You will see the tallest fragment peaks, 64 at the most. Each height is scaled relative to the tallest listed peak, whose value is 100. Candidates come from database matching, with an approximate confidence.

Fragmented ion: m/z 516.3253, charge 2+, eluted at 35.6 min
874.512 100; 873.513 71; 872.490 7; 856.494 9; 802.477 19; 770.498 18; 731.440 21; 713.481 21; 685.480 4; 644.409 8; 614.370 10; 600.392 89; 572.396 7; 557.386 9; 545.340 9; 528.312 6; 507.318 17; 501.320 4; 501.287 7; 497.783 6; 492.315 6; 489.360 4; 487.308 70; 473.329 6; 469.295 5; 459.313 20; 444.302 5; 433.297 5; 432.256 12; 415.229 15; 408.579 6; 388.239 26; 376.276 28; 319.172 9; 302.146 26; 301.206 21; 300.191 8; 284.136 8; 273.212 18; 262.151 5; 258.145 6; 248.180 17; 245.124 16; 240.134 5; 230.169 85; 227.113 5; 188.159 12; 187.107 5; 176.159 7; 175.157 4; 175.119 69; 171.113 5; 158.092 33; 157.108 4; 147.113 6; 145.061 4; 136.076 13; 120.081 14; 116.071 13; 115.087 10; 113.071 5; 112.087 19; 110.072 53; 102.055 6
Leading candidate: [TMT6plex]-ASVLLGSR (confidence 0.99)
PTMs: a TMT 6/10/11-plex tag on the N-terminus | Intensity explained: 59% | Cleavages seen: 7 of 7 | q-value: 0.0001 | From protein: Nuclear pore complex protein Nup93 (NUP93, Q8N1F7) | Location: 60-67 | Protein's organism: Homo sapiens | Observed mass: 1030.636 Da
Peak annotations:
mz,ion
112.087,R-NH3 immonium
145.061,internal-GS
157.108,y1-H2O
158.092,y1-NH3
171.113,internal-LG
175.119,y1
187.107,internal-SV
230.169,intact tag
240.134,internal-LGS-H2O
245.124,y2-NH3
258.145,internal-LGS
262.151,y2
273.212,a1
300.191,internal-SVL
301.206,b1
302.146,y3-NH3
319.172,y3
388.239,b2
415.229,y4-NH3
432.256,y4
459.313,a3
469.295,b3-H2O
487.308,b3
507.318,prec-H2O++
528.312,y5-NH3
545.340,y5
572.396,a4
600.392,b4
644.409,y6
685.480,a5
713.481,b5
731.440,y7
770.498,b6

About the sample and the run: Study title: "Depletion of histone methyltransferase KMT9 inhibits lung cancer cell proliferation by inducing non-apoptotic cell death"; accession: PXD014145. Taxon: Homo sapiens. Experimental condition: strain: A549; material: cells; time: 3 days after transfection; medium: DMEM with 10% fetal calf serum; mixed conditions: siControl and siKMT9alpha knock-down, 4 replicates each. Digestion enzyme: trypsin. Acquisition: HCD on Q Exactive.